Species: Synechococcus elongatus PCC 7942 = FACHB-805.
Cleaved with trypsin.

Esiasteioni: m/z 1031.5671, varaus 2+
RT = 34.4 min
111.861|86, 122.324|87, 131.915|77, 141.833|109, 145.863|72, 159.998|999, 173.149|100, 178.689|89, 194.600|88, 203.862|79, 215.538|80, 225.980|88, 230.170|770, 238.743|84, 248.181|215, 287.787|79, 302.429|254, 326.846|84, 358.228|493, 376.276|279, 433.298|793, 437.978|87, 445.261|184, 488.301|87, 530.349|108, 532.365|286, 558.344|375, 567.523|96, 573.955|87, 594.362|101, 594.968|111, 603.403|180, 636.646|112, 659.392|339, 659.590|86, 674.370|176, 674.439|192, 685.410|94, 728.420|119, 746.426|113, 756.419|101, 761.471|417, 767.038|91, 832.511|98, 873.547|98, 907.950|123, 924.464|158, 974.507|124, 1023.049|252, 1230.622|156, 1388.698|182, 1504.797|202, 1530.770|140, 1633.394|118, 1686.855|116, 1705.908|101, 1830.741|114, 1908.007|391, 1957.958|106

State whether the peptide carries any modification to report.
Yes. Modification(s): a TMT 6/10/11-plex tag on the N-terminus and a TMT 6/10/11-plex tag on K17.

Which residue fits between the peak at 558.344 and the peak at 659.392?
The residue mass of threonine (T) is 101.048, which matches the gap of 101.048.

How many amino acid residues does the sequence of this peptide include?
17 amino acid residues.

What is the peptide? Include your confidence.
[TMT6plex]-QSLTSGGNQQASAAVGK[TMT6plex]
Assignment confidence: 99%

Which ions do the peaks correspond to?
{"230.170": "whole tag", "358.228": "b1", "376.276": "y1", "433.298": "y2", "445.261": "b2", "530.349": "a3", "532.365": "y3", "558.344": "b3", "603.403": "y4", "659.392": "b4", "674.439": "y5", "728.420": "b5-18", "746.426": "b5", "761.471": "y6", "832.511": "y7", "974.507": "b8", "1023.049": "precursor-17(2+)", "1230.622": "b10", "1388.698": "b12", "1504.797": "y14", "1530.770": "b14", "1686.855": "b16"}

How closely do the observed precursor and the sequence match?
The calculated m/z comes out at 1031.5683, for an error of -1.2 ppm.

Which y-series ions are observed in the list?
y1, y2, y3, y4, y5, y6, y7 and y14.